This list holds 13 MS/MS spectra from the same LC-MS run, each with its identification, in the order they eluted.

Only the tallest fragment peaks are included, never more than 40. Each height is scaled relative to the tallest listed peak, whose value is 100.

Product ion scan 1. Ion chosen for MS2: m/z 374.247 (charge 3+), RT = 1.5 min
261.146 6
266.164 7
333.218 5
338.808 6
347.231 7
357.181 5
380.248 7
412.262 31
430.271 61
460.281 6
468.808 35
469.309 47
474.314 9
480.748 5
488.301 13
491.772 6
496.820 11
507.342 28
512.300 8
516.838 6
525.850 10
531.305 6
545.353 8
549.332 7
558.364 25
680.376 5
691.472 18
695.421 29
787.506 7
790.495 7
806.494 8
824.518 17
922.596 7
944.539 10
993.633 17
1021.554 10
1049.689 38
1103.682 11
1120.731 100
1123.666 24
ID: ALIKHKPSVK, confident, 99%
PTMs: none
Chemical formula: C52H93N15O12
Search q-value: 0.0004
Peak labels:
261.146 6 ?
266.164 7 internal KH
333.218 5 y3
338.808 6 ?
347.231 7 ?
357.181 5 ?
380.248 7 ?
412.262 31 y7++
430.271 61 y4
460.281 6 y8-NH3++
468.808 35 y8++
469.309 47 ?
474.314 9 ?
480.748 5 ?
488.301 13 ?
491.772 6 ?
496.820 11 ?
507.342 28 internal IKHK
512.300 8 ?
516.838 6 y9-NH3++
525.850 10 ?
531.305 6 ?
545.353 8 b5-H2O
549.332 7 ?
558.364 25 y5
680.376 5 ?
691.472 18 b6
695.421 29 y6
787.506 7 ?
790.495 7 ?
806.494 8 y7-NH3
824.518 17 ?
922.596 7 ?
944.539 10 ?
993.633 17 ?
1021.554 10 ?
1049.689 38 y9
1103.682 11 ?
1120.731 100 precursor
1123.666 24 ?

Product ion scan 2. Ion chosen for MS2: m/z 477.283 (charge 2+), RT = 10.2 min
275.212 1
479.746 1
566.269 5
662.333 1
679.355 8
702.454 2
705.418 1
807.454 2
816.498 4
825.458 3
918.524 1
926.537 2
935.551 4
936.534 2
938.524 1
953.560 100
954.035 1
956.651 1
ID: HNSNIIKK, confident, 99%
PTMs: none
Chemical formula: C41H72N14O12
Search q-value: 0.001
Peak labels:
275.212 1 y2
479.746 1 ?
566.269 5 b5
662.333 1 b6-NH3
679.355 8 b6
702.454 2 y6
705.418 1 ?
807.454 2 b7
816.498 4 y7
825.458 3 ?
918.524 1 ?
926.537 2 ?
935.551 4 ?
936.534 2 ?
938.524 1 ?
953.560 100 precursor
954.035 1 ?
956.651 1 ?

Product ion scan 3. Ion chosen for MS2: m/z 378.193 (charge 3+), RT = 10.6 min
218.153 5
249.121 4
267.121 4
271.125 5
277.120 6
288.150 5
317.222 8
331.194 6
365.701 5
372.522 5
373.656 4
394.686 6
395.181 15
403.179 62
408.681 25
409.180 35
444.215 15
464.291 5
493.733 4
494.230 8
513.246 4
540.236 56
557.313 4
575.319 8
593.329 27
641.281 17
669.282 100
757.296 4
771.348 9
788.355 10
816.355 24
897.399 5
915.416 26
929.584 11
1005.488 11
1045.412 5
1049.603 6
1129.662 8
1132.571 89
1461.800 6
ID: RMDHEFVAK, confident, 99%
PTMs: none
Chemical formula: C49H77N15O14S
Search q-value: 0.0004
Peak labels:
218.153 5 y2
249.121 4 internal EF-CO
267.121 4 ?
271.125 5 b2-NH3
277.120 6 internal EF
288.150 5 b2
317.222 8 y3
331.194 6 ?
365.701 5 y6++
372.522 5 precursor-NH3+++
373.656 4 ?
394.686 6 ?
395.181 15 ?
403.179 62 b3
408.681 25 b6++
409.180 35 ?
444.215 15 ?
464.291 5 y4
493.733 4 b8++
494.230 8 ?
513.246 4 internal HEFV
540.236 56 b4
557.313 4 ?
575.319 8 y5-H2O
593.329 27 y5
641.281 17 a5
669.282 100 b5
757.296 4 ?
771.348 9 ?
788.355 10 a6
816.355 24 b6
897.399 5 b7-H2O
915.416 26 b7
929.584 11 ?
1005.488 11 ?
1045.412 5 ?
1049.603 6 ?
1129.662 8 ?
1132.571 89 precursor
1461.800 6 ?

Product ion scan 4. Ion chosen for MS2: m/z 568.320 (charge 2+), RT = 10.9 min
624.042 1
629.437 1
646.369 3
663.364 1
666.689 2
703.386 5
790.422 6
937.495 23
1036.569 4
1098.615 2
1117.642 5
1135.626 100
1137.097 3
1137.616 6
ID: VVFSGSGRAAGK, probable, 90%
PTMs: none
Chemical formula: C49H82N16O15
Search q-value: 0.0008
Peak labels:
624.042 1 ?
629.437 1 ?
646.369 3 y7
663.364 1 ?
666.689 2 ?
703.386 5 y8
790.422 6 b8
937.495 23 y10
1036.569 4 y11
1098.615 2 ?
1117.642 5 ?
1135.626 100 precursor
1137.097 3 ?
1137.616 6 ?

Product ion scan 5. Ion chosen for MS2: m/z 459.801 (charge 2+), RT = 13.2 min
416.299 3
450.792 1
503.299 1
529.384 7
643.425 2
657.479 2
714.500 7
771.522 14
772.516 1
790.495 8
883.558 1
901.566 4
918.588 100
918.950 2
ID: FGGKILRK, confident, 99%
PTMs: none
Chemical formula: C43H75N13O9
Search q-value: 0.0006
Peak labels:
416.299 3 y3
450.792 1 precursor-H2O++
503.299 1 b5
529.384 7 y4
643.425 2 ?
657.479 2 y5
714.500 7 y6
771.522 14 y7
772.516 1 y7 M+1
790.495 8 ?
883.558 1 ?
901.566 4 ?
918.588 100 precursor
918.950 2 ?

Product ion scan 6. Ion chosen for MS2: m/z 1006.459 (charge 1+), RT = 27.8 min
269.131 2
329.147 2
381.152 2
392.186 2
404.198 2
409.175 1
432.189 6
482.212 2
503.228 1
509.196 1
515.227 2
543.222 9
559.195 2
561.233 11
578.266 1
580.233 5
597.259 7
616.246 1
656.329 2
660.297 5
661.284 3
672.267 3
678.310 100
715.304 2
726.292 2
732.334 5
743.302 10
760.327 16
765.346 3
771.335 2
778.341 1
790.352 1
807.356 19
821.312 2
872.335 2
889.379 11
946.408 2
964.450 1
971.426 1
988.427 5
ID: AQEPGNYEV, confident, 99%
PTMs: none
Chemical formula: C43H63N11O17
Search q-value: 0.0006
Peak labels:
269.131 2 ?
329.147 2 b3
381.152 2 ?
392.186 2 y3-H2O
404.198 2 ?
409.175 1 b4-NH3
432.189 6 internal PGNY
482.212 2 ?
503.228 1 ?
509.196 1 ?
515.227 2 ?
543.222 9 ?
559.195 2 ?
561.233 11 internal PGNYE
578.266 1 ?
580.233 5 b6-NH3
597.259 7 b6
616.246 1 ?
656.329 2 ?
660.297 5 y6-H2O
661.284 3 y6-NH3
672.267 3 ?
678.310 100 y6
715.304 2 ?
726.292 2 ?
732.334 5 a7
743.302 10 b7-NH3
760.327 16 b7
765.346 3 ?
771.335 2 ?
778.341 1 ?
790.352 1 ?
807.356 19 y7
821.312 2 ?
872.335 2 b8-NH3
889.379 11 b8
946.408 2 ?
964.450 1 ?
971.426 1 ?
988.427 5 precursor-H2O

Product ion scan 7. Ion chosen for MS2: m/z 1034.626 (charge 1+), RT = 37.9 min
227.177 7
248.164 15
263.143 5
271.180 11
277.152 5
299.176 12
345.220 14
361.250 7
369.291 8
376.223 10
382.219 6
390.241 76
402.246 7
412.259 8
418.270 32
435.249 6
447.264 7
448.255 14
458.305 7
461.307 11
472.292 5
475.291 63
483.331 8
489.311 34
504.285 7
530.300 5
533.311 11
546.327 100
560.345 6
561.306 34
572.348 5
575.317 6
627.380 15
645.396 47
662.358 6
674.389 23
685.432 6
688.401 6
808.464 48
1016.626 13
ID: LIYVAGGLTK, confident, 99%
PTMs: none
Chemical formula: C49H83N11O13
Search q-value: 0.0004
Peak labels:
227.177 7 b2
248.164 15 y2
263.143 5 internal YV
271.180 11 ?
277.152 5 internal IY
299.176 12 internal AGGL
345.220 14 ?
361.250 7 y3
369.291 8 ?
376.223 10 internal IYV
382.219 6 ?
390.241 76 b3
402.246 7 ?
412.259 8 ?
418.270 32 y4
435.249 6 ?
447.264 7 internal IYVA
448.255 14 ?
458.305 7 ?
461.307 11 ?
472.292 5 ?
475.291 63 y5
483.331 8 ?
489.311 34 b4
504.285 7 ?
530.300 5 ?
533.311 11 ?
546.327 100 y6
560.345 6 b5
561.306 34 ?
572.348 5 ?
575.317 6 ?
627.380 15 y7-H2O
645.396 47 y7
662.358 6 ?
674.389 23 b7
685.432 6 ?
688.401 6 ?
808.464 48 y8
1016.626 13 precursor-H2O

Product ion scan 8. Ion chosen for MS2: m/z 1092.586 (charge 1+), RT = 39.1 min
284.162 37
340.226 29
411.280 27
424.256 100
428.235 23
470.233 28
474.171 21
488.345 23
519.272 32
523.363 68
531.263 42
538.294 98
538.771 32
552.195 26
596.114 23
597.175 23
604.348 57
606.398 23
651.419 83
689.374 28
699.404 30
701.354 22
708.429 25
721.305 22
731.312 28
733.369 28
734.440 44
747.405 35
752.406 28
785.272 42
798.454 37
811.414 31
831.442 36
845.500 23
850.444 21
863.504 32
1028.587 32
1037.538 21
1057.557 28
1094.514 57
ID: APLKLQM[Oxidation]EF, confident, 99%
PTMs: oxidation on M7
Chemical formula: C50H81N11O14S
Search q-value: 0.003
Peak labels:
284.162 37 ?
340.226 29 ?
411.280 27 ?
424.256 100 ?
428.235 23 ?
470.233 28 ?
474.171 21 ?
488.345 23 ?
519.272 32 ?
523.363 68 b5
531.263 42 ?
538.294 98 ?
538.771 32 ?
552.195 26 y4-H2O
596.114 23 ?
597.175 23 ?
604.348 57 ?
606.398 23 ?
651.419 83 b6
689.374 28 ?
699.404 30 ?
701.354 22 ?
708.429 25 ?
721.305 22 ?
731.312 28 ?
733.369 28 ?
734.440 44 ?
747.405 35 y6-CH4SO
752.406 28 ?
785.272 42 ?
798.454 37 b7
811.414 31 y6
831.442 36 ?
845.500 23 ?
850.444 21 ?
863.504 32 b8-CH4SO
1028.587 32 precursor-CH4SO
1037.538 21 ?
1057.557 28 ?
1094.514 57 ?

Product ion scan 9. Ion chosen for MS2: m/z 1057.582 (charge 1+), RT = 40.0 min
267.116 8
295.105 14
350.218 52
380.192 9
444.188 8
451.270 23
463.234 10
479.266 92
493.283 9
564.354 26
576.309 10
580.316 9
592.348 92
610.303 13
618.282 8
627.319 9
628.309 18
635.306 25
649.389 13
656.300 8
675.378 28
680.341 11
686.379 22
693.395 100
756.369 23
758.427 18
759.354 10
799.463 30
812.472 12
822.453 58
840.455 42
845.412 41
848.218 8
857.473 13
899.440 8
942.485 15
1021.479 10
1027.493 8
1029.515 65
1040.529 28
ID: VLHELTFQA, confident, 99%
PTMs: none
Chemical formula: C49H76N12O14
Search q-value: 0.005
Peak labels:
267.116 8 ?
295.105 14 ?
350.218 52 b3
380.192 9 internal LHE
444.188 8 ?
451.270 23 a4
463.234 10 ?
479.266 92 b4
493.283 9 internal LHEL
564.354 26 a5
576.309 10 ?
580.316 9 ?
592.348 92 b5
610.303 13 ?
618.282 8 ?
627.319 9 ?
628.309 18 ?
635.306 25 ?
649.389 13 ?
656.300 8 ?
675.378 28 b6-H2O
680.341 11 ?
686.379 22 ?
693.395 100 b6
756.369 23 ?
758.427 18 ?
759.354 10 ?
799.463 30 ?
812.472 12 a7
822.453 58 b7-H2O
840.455 42 b7
845.412 41 y7
848.218 8 ?
857.473 13 ?
899.440 8 ?
942.485 15 ?
1021.479 10 ?
1027.493 8 ?
1029.515 65 ?
1040.529 28 precursor-NH3

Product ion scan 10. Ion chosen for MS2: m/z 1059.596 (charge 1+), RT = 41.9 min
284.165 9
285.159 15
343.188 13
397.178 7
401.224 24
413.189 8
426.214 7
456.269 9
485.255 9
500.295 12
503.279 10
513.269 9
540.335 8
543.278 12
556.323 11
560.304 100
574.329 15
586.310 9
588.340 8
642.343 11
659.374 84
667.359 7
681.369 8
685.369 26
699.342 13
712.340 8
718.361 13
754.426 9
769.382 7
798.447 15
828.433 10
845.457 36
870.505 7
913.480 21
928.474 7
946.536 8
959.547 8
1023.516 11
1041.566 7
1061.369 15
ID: TLWVGQLDK, confident, 99%
PTMs: none
Chemical formula: C49H78N12O14
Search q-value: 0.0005
Peak labels:
284.165 9 ?
285.159 15 internal VGQ
343.188 13 ?
397.178 7 ?
401.224 24 b3
413.189 8 ?
426.214 7 ?
456.269 9 internal LWVG
485.255 9 ?
500.295 12 b4
503.279 10 y4
513.269 9 ?
540.335 8 ?
543.278 12 y5-NH3
556.323 11 ?
560.304 100 y5
574.329 15 ?
586.310 9 ?
588.340 8 ?
642.343 11 y6-NH3
659.374 84 y6
667.359 7 b6-H2O
681.369 8 ?
685.369 26 b6
699.342 13 ?
712.340 8 ?
718.361 13 ?
754.426 9 ?
769.382 7 ?
798.447 15 b7
828.433 10 y7-NH3
845.457 36 y7
870.505 7 ?
913.480 21 b8
928.474 7 ?
946.536 8 ?
959.547 8 ?
1023.516 11 ?
1041.566 7 precursor-H2O
1061.369 15 ?

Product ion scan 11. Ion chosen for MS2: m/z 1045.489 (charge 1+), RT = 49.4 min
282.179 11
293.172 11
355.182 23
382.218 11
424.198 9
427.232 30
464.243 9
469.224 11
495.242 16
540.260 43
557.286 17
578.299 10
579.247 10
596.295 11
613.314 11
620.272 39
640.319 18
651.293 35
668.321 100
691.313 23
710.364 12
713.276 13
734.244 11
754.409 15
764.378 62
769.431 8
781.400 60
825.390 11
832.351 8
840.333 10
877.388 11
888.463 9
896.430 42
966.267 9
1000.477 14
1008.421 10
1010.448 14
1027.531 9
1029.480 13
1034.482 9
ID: APWANQIDM, confident, 99%
PTMs: none
Chemical formula: C46H68N12O14S
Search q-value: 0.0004
Peak labels:
282.179 11 ?
293.172 11 ?
355.182 23 b3
382.218 11 ?
424.198 9 ?
427.232 30 internal ANQI
464.243 9 ?
469.224 11 internal PWAN
495.242 16 ?
540.260 43 b5
557.286 17 ?
578.299 10 ?
579.247 10 ?
596.295 11 ?
613.314 11 ?
620.272 39 y5
640.319 18 a6
651.293 35 b6-NH3
668.321 100 b6
691.313 23 y6
710.364 12 internal PWANQI
713.276 13 ?
734.244 11 ?
754.409 15 ?
764.378 62 b7-NH3
769.431 8 ?
781.400 60 b7
825.390 11 ?
832.351 8 ?
840.333 10 ?
877.388 11 y7
888.463 9 ?
896.430 42 b8
966.267 9 ?
1000.477 14 ?
1008.421 10 ?
1010.448 14 ?
1027.531 9 ?
1029.480 13 ?
1034.482 9 ?

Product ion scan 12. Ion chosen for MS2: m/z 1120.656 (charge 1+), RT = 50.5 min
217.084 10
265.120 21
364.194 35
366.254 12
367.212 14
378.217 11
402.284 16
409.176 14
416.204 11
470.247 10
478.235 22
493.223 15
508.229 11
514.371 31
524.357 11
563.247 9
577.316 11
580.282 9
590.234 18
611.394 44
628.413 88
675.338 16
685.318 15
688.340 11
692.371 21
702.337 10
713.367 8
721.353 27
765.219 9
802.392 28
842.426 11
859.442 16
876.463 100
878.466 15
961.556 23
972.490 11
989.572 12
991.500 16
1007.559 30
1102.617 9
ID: TYVENLRLL, confident, 99%
PTMs: none
Chemical formula: C51H85N13O15
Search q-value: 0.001
Peak labels:
217.084 10 ?
265.120 21 b2
364.194 35 b3
366.254 12 ?
367.212 14 ?
378.217 11 ?
402.284 16 ?
409.176 14 ?
416.204 11 ?
470.247 10 ?
478.235 22 ?
493.223 15 b4
508.229 11 ?
514.371 31 y4
524.357 11 ?
563.247 9 ?
577.316 11 ?
580.282 9 ?
590.234 18 b5-NH3
611.394 44 y5-NH3
628.413 88 y5
675.338 16 ?
685.318 15 ?
688.340 11 ?
692.371 21 ?
702.337 10 b6-H2O
713.367 8 ?
721.353 27 ?
765.219 9 ?
802.392 28 ?
842.426 11 ?
859.442 16 b7-NH3
876.463 100 b7
878.466 15 ?
961.556 23 a8
972.490 11 b8-NH3
989.572 12 b8
991.500 16 ?
1007.559 30 ?
1102.617 9 precursor-H2O

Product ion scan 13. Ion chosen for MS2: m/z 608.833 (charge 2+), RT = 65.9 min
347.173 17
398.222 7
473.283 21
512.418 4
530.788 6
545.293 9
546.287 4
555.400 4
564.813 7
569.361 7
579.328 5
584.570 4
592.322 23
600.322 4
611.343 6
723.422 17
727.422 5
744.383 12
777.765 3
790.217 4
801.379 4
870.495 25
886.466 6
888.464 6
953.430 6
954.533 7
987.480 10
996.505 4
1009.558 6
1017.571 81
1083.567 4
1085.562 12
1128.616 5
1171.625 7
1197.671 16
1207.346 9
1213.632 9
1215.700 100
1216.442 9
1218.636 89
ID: AQFFIHPLMI, confident, 99%
PTMs: none
Chemical formula: C60H89N13O12S
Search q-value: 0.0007
Peak labels:
347.173 17 b3
398.222 7 internal FIH
473.283 21 y4
512.418 4 ?
530.788 6 ?
545.293 9 internal FFIH
546.287 4 internal FFIH M+1
555.400 4 ?
564.813 7 y9-NH3++
569.361 7 ?
579.328 5 ?
584.570 4 ?
592.322 23 ?
600.322 4 precursor-NH3++
611.343 6 ?
723.422 17 y6
727.422 5 ?
744.383 12 b6
777.765 3 ?
790.217 4 ?
801.379 4 ?
870.495 25 y7
886.466 6 ?
888.464 6 ?
953.430 6 ?
954.533 7 b8
987.480 10 ?
996.505 4 ?
1009.558 6 ?
1017.571 81 y8
1083.567 4 ?
1085.562 12 b9
1128.616 5 y9-NH3
1171.625 7 ?
1197.671 16 ?
1207.346 9 ?
1213.632 9 ?
1215.700 100 ?
1216.442 9 ?
1218.636 89 ?

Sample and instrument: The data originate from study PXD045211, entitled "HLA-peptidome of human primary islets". The sample originates from Homo sapiens. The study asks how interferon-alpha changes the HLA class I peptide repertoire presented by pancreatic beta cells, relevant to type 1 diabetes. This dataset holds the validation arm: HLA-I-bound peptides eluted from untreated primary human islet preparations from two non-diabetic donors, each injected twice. Sample conditions: material: pancreatic islets; clinical group: non-diabetic donor; treatment: none (untreated); extract: HLA class I-bound peptides (W6/32 immunoprecipitation). Keep in mind that nobody digested this sample with a protease before measuring it. Data acquired on timsTOF SCP.